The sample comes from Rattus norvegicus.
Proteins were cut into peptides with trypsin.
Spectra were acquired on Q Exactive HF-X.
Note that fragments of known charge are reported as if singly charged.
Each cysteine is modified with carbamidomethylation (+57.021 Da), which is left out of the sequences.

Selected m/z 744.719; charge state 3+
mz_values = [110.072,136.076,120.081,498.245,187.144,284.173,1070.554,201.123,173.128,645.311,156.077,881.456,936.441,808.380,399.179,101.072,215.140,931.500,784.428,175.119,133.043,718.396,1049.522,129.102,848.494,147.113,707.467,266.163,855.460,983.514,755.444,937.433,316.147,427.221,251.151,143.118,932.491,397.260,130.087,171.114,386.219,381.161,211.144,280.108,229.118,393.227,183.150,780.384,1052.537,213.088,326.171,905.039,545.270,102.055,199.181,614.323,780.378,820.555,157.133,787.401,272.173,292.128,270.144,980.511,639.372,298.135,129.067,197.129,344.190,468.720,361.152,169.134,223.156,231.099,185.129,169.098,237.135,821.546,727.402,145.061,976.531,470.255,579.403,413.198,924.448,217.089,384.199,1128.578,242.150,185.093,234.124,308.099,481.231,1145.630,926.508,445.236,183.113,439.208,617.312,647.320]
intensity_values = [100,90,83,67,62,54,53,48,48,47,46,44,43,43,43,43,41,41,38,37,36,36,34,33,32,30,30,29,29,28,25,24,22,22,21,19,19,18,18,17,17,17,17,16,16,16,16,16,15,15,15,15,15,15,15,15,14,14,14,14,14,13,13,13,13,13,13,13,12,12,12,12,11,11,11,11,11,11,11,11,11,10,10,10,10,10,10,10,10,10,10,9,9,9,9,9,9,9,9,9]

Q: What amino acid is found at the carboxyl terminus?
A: The residue is lysine (K).

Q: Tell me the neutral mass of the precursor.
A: 2231.135 Da, found by subtracting 1.00728 from the m/z and multiplying the difference by 3.

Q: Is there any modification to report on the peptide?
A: No, there is none to report.

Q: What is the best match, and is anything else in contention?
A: NFHVFYQLLSGASEELLHK [99%]

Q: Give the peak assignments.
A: 147.113 [y1]; 284.173 [y2]; 397.260 [y3]; 639.372 [y5]; 855.460 [y7]; 926.508 [y8]; 983.514 [y9]; 1070.554 [y10]; 399.179 [b3]; 498.245 [b4]; 645.311 [b5]; 808.380 [b6]; 936.441 [b7]; 468.720 [b7++]; 1049.522 [b8]; 129.102 [y1-H2O]; 130.087 [y1-NH3]; 266.163 [y2-H2O]; 1052.537 [y10-H2O]; 381.161 [b3-H2O]; 234.124 [a2]; 470.255 [a4]; 780.384 [a6]; 101.072 [imm Q]; 102.055 [imm E]; 110.072 [imm H]; 120.081 [imm F]; 136.076 [imm Y]

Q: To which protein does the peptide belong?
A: Unconventional myosin-Ib (Myo1b, Q05096), residues 204 to 222.

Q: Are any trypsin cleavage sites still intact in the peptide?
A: None present.